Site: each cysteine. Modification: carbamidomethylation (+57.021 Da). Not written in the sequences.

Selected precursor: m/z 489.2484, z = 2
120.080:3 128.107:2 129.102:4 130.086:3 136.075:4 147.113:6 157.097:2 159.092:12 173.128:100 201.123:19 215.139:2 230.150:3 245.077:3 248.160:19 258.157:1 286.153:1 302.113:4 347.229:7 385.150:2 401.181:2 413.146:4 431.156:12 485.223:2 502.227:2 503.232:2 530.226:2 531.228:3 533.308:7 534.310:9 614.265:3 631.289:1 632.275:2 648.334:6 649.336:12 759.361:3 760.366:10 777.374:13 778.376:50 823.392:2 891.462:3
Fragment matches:
173.128,a2
248.160,y2
201.123,b2
777.374,y6
159.092,imm W
431.156,int EDW
347.229,y3
533.308,y4
648.334,y5
147.113,y1
302.113,int DW
129.102,y1-H2O
413.146,int EDW-H2O
759.361,y6-H2O
230.150,y2-H2O
245.077,int ED
130.086,y1-NH3
530.226,int EDWV
502.227,int DWVT
401.181,int DWV
258.157,int WV-CO
286.153,int WV
Matches:
* SLEDWVTK, probability 90%
Elemental formula: C44H68N10O15; Mass error: -4.4 ppm; Explained intensity: 67%; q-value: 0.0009

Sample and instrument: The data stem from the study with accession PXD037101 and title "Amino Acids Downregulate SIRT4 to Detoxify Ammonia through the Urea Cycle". The sample analysed here came from Mus musculus. The study asks how amino acids regulate ammonia removal and shows that SIRT4 removes lysine carbamylation from ornithine transcarbamylase (OTC K307) to inactivate it. These two runs are carbamyl-lysine-enriched peptide analyses of mouse liver, used to screen for carbamylated proteins. Recorded for this sample: material: liver; extract: carbamyl-lysine peptide immunoenrichment. The proteins underwent trypsin digestion. MS/MS on Orbitrap Fusion Lumos, fragmentation by HCD.